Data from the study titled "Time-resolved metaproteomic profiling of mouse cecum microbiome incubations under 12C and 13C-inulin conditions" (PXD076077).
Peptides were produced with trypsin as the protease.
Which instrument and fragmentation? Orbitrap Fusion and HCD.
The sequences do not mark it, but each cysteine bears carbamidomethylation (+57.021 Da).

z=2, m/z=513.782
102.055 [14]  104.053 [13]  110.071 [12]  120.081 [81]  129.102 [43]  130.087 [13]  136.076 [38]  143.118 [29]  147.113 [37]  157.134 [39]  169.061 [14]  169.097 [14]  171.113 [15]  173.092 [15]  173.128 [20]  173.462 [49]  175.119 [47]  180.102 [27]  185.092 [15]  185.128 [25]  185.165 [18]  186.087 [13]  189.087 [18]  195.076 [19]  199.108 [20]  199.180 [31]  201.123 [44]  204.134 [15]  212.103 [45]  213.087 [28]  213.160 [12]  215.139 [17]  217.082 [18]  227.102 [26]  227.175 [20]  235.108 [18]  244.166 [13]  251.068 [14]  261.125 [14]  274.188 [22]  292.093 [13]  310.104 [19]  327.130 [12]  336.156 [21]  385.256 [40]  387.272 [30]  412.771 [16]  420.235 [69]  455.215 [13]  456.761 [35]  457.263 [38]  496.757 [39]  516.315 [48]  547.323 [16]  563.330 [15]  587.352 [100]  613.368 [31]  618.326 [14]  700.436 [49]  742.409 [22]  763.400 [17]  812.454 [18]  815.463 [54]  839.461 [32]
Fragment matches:
175.119	y1
274.188	y2
387.272	y3
516.315	y4
587.352	y5
700.436	y6
815.463	y7
456.761	y8++
212.103	b2
327.130	b3
195.076	b2-NH3
310.104	b3-NH3
102.055	imm E
457.263	y8++ M+1
Leading candidate: NPDIAELVR
Chance of being right: 99%
PTMs: none
Residues the ladder does not order: none